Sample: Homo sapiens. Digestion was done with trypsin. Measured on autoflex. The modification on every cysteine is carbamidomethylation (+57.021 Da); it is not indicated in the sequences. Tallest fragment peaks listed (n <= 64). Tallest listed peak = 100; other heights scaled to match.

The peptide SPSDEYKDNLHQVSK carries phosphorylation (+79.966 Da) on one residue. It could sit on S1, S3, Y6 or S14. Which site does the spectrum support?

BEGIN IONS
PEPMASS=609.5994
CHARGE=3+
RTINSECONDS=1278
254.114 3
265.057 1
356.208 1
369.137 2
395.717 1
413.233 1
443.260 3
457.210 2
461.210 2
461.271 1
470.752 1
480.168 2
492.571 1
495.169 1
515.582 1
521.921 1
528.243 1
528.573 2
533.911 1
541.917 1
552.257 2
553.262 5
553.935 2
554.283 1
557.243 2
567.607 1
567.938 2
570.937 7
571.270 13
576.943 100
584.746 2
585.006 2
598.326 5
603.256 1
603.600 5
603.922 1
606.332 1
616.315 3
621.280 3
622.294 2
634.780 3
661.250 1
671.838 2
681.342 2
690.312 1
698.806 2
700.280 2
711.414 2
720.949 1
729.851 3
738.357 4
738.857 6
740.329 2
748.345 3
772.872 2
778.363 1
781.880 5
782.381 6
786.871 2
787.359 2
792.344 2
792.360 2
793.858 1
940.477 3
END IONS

b2 at 265.057 and y13^2+ at 781.880 will fit S1 but will not fit S3. S1, not Y6, is consistent with y10^2+ at 616.315, y12^2+ at 738.357 and y13^2+ at 781.880. Looking at y5 at 598.326, y12^2+ at 738.357 and y13^2+ at 781.880, the match is with S1, not with S14. The answer is S1, corresponding to S[+79.9663]PSDEYKDNLHQVSK.

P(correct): 0.90
Other contenders: SPS[+79.9663]DEYKDNLHQVSK, probability 0.05
Peak annotations, taking the likeliest candidate: y4 = 461.271 | y5 = 598.326 | y6 = 711.414 | y6^2+ = 356.208 | y7^2+ = 413.233 | y8 = 940.477 | y8^2+ = 470.752 | y10^2+ = 616.315 | y12^2+ = 738.357 | y12^3+ = 492.571 | y13^2+ = 781.880 | y14^3+ = 553.935 | b2 = 265.057 | y4-H2O = 443.260 | y11-H2O^2+ = 671.838 | y12-NH3^2+ = 729.851 | y13-H2O^2+ = 772.872 | b3-H3PO4 = 254.114 | b4-H3PO4 = 369.137 | b6-H3PO4 = 661.250 | b11-H3PO4^2+ = 634.780 | b12-H3PO4^2+ = 698.806 | b13-H3PO4^2+ = 748.345 | precursor-H3PO4^3+ = 576.943 | precursor-H2O^3+ = 603.600 | precursor-NH3^3+ = 603.922 | int. SDEY = 495.169 | y12^2+ isotope = 738.857 | y13^2+ isotope = 782.381